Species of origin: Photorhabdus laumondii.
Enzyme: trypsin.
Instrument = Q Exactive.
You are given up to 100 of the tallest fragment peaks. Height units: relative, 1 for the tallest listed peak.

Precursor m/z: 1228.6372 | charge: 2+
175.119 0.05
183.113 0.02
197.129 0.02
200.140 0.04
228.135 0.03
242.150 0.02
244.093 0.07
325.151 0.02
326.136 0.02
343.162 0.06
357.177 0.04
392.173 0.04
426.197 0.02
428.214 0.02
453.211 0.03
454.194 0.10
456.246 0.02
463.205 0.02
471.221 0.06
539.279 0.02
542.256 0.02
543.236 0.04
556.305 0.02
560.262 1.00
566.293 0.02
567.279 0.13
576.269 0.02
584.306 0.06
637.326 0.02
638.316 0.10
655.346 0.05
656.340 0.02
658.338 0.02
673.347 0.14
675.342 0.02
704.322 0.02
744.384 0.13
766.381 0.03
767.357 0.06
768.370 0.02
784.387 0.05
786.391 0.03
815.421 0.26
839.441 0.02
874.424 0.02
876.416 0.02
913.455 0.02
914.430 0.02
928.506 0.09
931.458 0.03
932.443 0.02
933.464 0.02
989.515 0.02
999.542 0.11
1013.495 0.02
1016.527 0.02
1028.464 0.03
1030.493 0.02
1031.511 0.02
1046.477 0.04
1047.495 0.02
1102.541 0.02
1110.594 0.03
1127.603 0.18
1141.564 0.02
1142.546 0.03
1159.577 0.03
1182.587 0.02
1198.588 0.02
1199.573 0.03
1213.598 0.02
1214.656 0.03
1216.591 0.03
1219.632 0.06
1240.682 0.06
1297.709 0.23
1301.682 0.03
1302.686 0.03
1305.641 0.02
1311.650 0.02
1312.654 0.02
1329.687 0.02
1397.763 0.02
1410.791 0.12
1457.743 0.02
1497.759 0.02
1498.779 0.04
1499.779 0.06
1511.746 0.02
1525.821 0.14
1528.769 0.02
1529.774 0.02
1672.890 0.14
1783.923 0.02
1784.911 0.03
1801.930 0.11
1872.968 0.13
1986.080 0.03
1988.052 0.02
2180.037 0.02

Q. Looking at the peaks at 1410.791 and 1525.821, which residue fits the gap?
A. With a residue mass of 115.027, aspartate (D) matches the gap of 115.030.

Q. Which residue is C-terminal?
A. Arginine, symbol R.

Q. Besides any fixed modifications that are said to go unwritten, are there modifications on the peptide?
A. Yes; carbamidomethylation on C22.

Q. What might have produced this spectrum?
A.
* QVDQLAEFDLGIQAIAAIPAGC[+57.0215]R 0.99

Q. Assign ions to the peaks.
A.
- 175.119: y1
- 200.140: a2
- 228.135: b2
- 242.150: int(QL)
- 244.093: int(DQ)
- 325.151: b3-H2O
- 326.136: b3-NH3
- 343.162: b3
- 357.177: int(DQL)
- 392.173: y3
- 428.214: int(DQLA)
- 453.211: b4-H2O
- 454.194: b4-NH3
- 456.246: int(VDQL)
- 463.205: y4
- 471.221: b4
- 543.236: y5-NH3
- 556.305: a5
- 560.262: y5
- 566.293: b5-H2O
- 567.279: b5-NH3
- 584.306: b5
- 637.326: b6-H2O
- 638.316: b6-NH3
- 655.346: b6
- 656.340: b6 M+1
- 673.347: y6
- 744.384: y7
- 766.381: b7-H2O
- 767.357: b7-NH3
- 768.370: b7-NH3 M+1
- 784.387: b7
- 815.421: y8
- 914.430: b8-NH3
- 928.506: y9
- 931.458: b8
- 999.542: y10
- 1028.464: b9-H2O
- 1046.477: b9
- 1047.495: b9 M+1
- 1127.603: y11
- 1141.564: b10-H2O
- 1142.546: b10-NH3
- 1159.577: b10
- 1198.588: b11-H2O
- 1199.573: b11-H2O M+1
- 1216.591: b11
- 1219.632: prec-H2O++
- 1240.682: y12
- 1297.709: y13
- 1312.654: b12-NH3
- 1410.791: y14
- 1457.743: b13
- 1511.746: b14-NH3
- 1525.821: y15
- 1528.769: b14
- 1529.774: b14 M+1
- 1672.890: y16
- 1783.923: b17
- 1784.911: y17-NH3
- 1801.930: y17
- 1872.968: y18

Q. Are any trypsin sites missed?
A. It has none.

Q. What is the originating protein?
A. Regulator of ribonuclease activity A (rraA, Q7MYB9), residues 98 to 120.